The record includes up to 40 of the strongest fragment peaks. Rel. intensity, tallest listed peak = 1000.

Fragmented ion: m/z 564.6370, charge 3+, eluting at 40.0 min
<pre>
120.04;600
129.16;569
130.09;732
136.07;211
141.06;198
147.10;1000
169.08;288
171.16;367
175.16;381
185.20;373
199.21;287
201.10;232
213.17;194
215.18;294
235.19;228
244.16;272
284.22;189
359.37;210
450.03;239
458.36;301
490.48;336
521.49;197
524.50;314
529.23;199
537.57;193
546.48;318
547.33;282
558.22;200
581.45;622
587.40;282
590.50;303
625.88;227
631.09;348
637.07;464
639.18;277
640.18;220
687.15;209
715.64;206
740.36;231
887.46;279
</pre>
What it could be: {"VVDKDGIHDISVPAVQ": 0.90}
Molecular formula: C74H122N20O25
Backbone bonds with an ion: 5 of 15
From protein: Proteasome subunit beta (A0A913YV99)
Location: 181-196
Measured neutral mass: 1690.889 Da
Residues the ladder does not order: D3-K4, D5-D9, I10-S11, V12-V15
Fragment ions:
- 129.16: y_1-H2O
- 147.10: y_1
- 171.16: a_2
- 199.21: b_2
- 490.48: b_9²⁺
- 529.23: a_5
- 581.45: b_11-H2O²⁺
- 590.50: b_11²⁺
- 625.88: y_12²⁺

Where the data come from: The sample comes from Exaiptasia diaphana. The proteins had been digested by trypsin. Data were collected with HCD fragmentation on Orbitrap Fusion Lumos. Fragment tolerance: 0.5 m/z.